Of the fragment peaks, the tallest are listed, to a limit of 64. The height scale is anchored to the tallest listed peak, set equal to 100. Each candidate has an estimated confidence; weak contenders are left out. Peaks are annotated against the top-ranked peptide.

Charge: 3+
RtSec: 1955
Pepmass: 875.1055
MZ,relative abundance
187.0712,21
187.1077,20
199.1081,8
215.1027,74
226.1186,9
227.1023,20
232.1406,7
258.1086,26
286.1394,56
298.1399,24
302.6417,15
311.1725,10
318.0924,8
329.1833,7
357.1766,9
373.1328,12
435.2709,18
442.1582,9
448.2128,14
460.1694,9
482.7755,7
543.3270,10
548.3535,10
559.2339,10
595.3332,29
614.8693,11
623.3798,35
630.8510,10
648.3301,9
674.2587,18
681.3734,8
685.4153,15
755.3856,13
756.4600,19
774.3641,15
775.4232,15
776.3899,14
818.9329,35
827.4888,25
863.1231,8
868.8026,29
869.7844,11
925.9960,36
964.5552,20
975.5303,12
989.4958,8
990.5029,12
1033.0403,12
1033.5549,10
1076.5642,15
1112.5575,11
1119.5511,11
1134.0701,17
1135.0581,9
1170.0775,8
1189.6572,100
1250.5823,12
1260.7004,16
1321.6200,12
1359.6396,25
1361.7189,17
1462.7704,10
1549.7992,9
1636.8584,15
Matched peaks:
- internal DA, 187.0712
- a2, 187.1077
- b2, 215.1027
- internal PQ, 226.1186
- internal DAA, 258.1086
- b3, 286.1394
- internal DSD, 318.0924
- a4, 329.1833
- b4, 357.1766
- internal DAAD, 373.1328
- y3, 435.2709
- y8^2+, 482.7755
- y4, 548.3535
- b6, 559.2339
- y10^2+, 595.3332
- y11^2+, 630.8510
- b7, 674.2587
- y12^2+, 681.3734
- y5, 685.4153
- y6, 756.4600
- y14^2+, 775.4232
- y15^2+, 818.9329
- y7, 827.4888
- y17^2+, 925.9960
- y8, 964.5552
- y18^2+, 975.5303
- y19^2+, 1033.0403
- y20^2+, 1076.5642
- y21^2+, 1134.0701
- y10, 1189.6572
- y11, 1260.7004
- y13, 1462.7704
- y14, 1549.7992
- y15, 1636.8584
Likeliest peptide: VDAADSDVTLSSTTAPQHAAHIFLR
Reliability: 99%
Error: -3.5 ppm
Protein match: Chromatin assembly factor 1 subunit b (EmuJ_000461100, A0A068Y5B3)
Location: 389-413
Protein's organism: Echinococcus multilocularis
Neutral mass: 2622.295 Da
Order not shown by the fragments: V1-D2, T9-L10, P16-Q17, F23-R25

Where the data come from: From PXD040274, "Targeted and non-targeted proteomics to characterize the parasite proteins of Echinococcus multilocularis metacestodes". The origin of the sample is Echinococcus multilocularis. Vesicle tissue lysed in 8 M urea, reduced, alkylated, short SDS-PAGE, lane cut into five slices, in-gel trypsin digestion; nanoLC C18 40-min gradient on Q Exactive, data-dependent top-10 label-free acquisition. The sample: material: metacestode vesicle tissue; method: nanoLC C18, Q Exactive, data-dependent label-free. The proteins had been digested by trypsin. Note that fragmentation was by HCD.